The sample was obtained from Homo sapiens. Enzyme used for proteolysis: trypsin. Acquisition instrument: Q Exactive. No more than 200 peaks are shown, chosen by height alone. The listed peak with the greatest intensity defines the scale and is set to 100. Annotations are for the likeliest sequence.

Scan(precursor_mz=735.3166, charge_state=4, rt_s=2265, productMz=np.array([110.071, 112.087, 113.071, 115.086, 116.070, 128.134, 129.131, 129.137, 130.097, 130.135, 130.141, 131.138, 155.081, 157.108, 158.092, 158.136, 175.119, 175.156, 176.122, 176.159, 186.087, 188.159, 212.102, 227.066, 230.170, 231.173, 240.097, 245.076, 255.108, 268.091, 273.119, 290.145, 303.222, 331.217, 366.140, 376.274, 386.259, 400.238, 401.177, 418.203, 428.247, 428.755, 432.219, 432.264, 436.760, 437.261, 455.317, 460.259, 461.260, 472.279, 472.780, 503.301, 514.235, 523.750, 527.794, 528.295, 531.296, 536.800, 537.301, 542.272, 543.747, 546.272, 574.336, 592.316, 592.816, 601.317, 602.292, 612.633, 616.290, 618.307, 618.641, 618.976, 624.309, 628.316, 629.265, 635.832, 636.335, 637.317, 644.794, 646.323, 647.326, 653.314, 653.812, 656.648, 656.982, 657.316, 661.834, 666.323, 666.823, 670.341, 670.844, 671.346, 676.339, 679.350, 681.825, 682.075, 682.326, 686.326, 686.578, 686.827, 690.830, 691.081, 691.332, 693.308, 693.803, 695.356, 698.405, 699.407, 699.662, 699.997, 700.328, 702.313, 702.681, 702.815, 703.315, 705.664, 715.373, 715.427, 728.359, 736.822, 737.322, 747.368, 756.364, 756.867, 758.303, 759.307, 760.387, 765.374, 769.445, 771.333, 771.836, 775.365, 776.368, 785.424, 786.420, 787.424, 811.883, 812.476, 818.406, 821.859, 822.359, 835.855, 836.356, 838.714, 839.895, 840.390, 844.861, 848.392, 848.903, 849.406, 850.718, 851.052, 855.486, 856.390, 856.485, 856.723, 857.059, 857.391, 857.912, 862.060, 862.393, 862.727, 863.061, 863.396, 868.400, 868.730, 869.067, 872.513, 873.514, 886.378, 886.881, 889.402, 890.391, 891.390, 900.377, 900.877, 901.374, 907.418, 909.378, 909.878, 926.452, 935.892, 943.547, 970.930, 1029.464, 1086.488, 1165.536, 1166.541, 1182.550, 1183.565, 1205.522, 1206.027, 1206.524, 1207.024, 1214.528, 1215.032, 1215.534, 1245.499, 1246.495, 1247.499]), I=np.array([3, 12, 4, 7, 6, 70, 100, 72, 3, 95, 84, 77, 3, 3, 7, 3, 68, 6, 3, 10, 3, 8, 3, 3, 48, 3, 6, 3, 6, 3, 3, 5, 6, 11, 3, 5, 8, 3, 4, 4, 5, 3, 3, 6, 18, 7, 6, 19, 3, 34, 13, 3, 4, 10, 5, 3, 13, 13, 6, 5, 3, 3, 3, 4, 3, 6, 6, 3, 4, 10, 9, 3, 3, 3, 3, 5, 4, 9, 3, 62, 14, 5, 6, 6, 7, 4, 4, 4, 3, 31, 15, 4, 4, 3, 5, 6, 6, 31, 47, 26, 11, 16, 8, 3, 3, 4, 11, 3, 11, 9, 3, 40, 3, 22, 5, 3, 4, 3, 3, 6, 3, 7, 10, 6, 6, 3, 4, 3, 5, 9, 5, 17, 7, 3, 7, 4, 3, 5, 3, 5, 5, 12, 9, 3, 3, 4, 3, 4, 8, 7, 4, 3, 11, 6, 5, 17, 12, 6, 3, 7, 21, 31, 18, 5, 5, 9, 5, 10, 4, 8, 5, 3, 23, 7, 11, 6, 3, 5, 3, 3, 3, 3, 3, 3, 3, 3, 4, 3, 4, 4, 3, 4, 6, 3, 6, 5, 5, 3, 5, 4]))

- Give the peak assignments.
  y1 +R = 175.119 | y2 +D = 290.145 | y3 +Q = 418.203 | y5 +PK[+229.1629] = 872.513 | y5^2+ = 436.760 | y6 +A = 943.547 | y6^2+ = 472.279 | y7^2+ +E = 536.800 | y8^2+ +E = 601.317 | b1 +[+229.1629]-T = 331.217 | b2 +E = 460.259 | b3 +A = 531.296 | b4 +D = 646.323 | b5 +E = 775.365 | b6 +D = 890.391 | b7^2+ +R = 523.750 | b9^2+ +GQ = 616.290 | b10^2+ +G = 644.794 | b11^2+ +D = 702.313 | y1-H2O = 157.108 | y1-NH3 = 158.092 | y2-NH3 = 273.119 | y3-NH3 = 401.177 | y5-NH3 = 855.486 | y5-NH3^2+ = 428.247 | y7-H2O^2+ = 527.794 | y8-H2O^2+ = 592.316 | y9-H3PO4^2+ = 635.832 | b4-H2O = 628.316 | b7-NH3 = 1029.464 | b8-NH3 = 1086.488 | b8-NH3^2+ = 543.747 | b11-H2O^2+ = 693.308 | a1 = 303.222 | a2 = 432.264 | a3 = 503.301 | a5 = 747.368 | a6 = 862.393 | int. GQ = 186.087 | int. DE-H2O = 227.066 | int. DE = 245.076 | int. PK[+229.1629] = 455.317 | int. PK[+229.1629]QD = 698.405 | immonium R-NH3 = 112.087 | intact tag = 230.170 | reporter = 128.134 | reporter = 129.131 | reporter = 129.137 | reporter = 130.135 | reporter = 130.141 | reporter = 131.138 | y1 13C = 176.122 | intact tag 13C = 231.173 | y5^2+ 13C = 437.261 | b2 13C = 461.260 | y6^2+ 13C = 472.780 | y7-H2O^2+ 13C = 528.295 | y7^2+ 13C = 537.301 | y8-H2O^2+ 13C = 592.816 | y9-H3PO4^2+ 13C = 636.335 | b4 13C = 647.326 | int. PK[+229.1629]QD 13C = 699.407 | b11^2+ 13C = 702.815 | b11^2+ 13C2 = 703.315 | b5 13C = 776.368 | y5-NH3 13C = 856.485 | a6 13C = 863.396 | y5 13C = 873.514 | b6 13C = 891.390

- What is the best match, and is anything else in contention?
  {"[+229.1629]-TEADEDRGQGDS[+79.9663]S[+79.9663]EEAPK[+229.1629]QDR": "99%"}